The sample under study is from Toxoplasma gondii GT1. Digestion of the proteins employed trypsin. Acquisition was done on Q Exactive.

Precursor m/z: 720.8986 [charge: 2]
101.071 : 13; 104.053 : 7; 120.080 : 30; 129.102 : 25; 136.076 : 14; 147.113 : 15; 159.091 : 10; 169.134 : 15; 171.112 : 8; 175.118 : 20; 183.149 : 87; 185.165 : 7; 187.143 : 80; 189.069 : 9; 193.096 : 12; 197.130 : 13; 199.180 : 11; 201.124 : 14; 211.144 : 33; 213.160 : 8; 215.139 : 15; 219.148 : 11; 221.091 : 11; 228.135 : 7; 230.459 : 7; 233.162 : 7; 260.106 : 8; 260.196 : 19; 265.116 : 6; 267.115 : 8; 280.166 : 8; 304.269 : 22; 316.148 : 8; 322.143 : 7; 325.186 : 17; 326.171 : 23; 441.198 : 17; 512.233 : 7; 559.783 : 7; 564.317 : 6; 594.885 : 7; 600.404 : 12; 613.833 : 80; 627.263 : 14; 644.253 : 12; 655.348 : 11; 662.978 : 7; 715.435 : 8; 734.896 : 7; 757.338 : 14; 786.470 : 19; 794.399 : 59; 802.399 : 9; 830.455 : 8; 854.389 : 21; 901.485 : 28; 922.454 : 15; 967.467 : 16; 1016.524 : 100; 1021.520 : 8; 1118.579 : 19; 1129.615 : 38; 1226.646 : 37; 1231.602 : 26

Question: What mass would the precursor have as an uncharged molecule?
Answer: Mass (neutral) 1439.783 Da, computed as (m/z − 1.00728) × 2.

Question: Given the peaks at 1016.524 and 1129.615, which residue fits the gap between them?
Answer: gap=113.091; residue=leucine or isoleucine (L/I); residue mass=113.084

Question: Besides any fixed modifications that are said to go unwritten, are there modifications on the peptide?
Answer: None.

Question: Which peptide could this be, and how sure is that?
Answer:
1. TIPLDDADINILK: confident

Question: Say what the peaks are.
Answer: y1 = 147.113, y2 = 260.196, y5 = 600.404, y6 = 715.435, y7 = 786.470, y9 = 1016.524, y10 = 1129.615, y11++ = 613.833, b2 = 215.139, y1-H2O = 129.102, b2-H2O = 197.130, a2 = 187.143, int PLD = 326.171, int PLDD = 441.198, int PLDDA = 512.233, int PLDDAD = 627.263

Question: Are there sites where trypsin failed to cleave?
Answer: Missed cleavages: none.

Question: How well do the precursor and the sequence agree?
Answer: Calculation gives m/z 720.9009, hence an error of -3.1 ppm.

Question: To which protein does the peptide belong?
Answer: Putative 26S proteasome regulatory subunit 7 (TGGT1_277500, S7WFK2), residues 35 to 47.